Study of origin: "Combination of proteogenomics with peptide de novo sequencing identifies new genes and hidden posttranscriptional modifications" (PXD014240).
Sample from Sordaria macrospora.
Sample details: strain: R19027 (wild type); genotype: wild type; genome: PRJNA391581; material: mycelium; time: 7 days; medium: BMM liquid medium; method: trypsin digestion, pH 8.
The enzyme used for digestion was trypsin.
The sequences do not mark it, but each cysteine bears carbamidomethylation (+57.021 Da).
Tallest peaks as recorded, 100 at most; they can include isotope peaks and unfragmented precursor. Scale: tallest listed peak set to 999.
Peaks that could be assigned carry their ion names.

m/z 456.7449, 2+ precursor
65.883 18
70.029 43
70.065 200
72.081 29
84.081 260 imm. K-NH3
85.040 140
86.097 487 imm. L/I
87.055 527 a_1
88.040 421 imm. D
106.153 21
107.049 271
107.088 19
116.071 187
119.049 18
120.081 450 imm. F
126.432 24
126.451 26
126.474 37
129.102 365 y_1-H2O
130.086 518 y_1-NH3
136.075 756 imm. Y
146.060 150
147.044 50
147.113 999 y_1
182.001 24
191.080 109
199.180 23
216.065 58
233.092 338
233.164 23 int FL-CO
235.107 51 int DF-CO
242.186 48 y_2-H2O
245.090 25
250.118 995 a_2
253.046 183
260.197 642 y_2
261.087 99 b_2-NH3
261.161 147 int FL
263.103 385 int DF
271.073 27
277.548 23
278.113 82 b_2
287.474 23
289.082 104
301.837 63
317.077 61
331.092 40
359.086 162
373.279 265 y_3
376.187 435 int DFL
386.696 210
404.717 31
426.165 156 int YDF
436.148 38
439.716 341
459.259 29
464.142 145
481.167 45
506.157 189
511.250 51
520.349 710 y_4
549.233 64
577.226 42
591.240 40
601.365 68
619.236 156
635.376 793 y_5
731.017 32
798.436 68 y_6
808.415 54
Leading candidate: NYDFLIK (confidence 0.99)
Modified residues: none | Calculated mass: 911.4753 Da | Error: -0.0 ppm | Matched intensity: 71% | Cleavages seen: 6 of 6 | Protein's organism: Sordaria macrospora | Precursor neutral mass: 911.475 Da | Order not fixed by the main ion series: none